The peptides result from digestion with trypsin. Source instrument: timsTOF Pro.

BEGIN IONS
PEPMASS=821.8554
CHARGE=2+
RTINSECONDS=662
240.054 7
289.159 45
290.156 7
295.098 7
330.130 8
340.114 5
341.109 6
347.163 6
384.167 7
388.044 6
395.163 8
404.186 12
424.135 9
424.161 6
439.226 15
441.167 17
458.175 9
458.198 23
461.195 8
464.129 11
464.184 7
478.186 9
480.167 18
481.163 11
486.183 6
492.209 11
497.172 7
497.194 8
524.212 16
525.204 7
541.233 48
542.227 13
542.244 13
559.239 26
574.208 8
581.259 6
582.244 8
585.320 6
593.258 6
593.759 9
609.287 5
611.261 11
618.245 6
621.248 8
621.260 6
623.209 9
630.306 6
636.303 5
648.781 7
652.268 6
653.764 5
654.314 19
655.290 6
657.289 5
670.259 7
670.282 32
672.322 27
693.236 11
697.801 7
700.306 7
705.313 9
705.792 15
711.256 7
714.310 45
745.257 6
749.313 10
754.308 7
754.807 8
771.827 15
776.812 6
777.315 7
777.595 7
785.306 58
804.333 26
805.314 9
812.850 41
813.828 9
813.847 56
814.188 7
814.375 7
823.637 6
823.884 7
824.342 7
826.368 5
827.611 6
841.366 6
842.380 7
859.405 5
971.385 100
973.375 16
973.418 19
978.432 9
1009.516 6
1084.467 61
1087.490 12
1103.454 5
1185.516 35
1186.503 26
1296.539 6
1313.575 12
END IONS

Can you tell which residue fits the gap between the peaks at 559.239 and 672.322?
A residue mass of 113.084, that of leucine or isoleucine (L/I), matches the observed gap of 113.083.

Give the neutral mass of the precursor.
It comes to 1641.696 Da, via (m/z − 1.00728) × 2.

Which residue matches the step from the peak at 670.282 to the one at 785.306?
The observed gap, 115.024, agrees with the residue mass of aspartate (D), 115.027.

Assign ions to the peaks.
y2: 289.159
y3: 404.186
b4-NH3: 441.167
b4: 458.198
y4-NH3: 524.212
b5-H2O: 541.233
b5: 559.239
y9++: 593.258
y9++ isotope: 593.759
b10-H2O++: 611.261
y10-NH3++: 648.781
y5-H2O: 652.268
b6-H2O: 654.314
b6-NH3: 655.290
y10++: 657.289
y5: 670.282
b6: 672.322
y11-H2O++: 705.313
y11-NH3++: 705.792
y11++: 714.310
y6: 785.306
prec-H2O++: 812.850
b7-NH3: 841.366
y7: 971.385
b8: 973.418
y8: 1084.467
y9: 1185.516
y10-NH3: 1296.539
y10: 1313.575

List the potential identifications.
TNNQTIWDEHDNR - 99%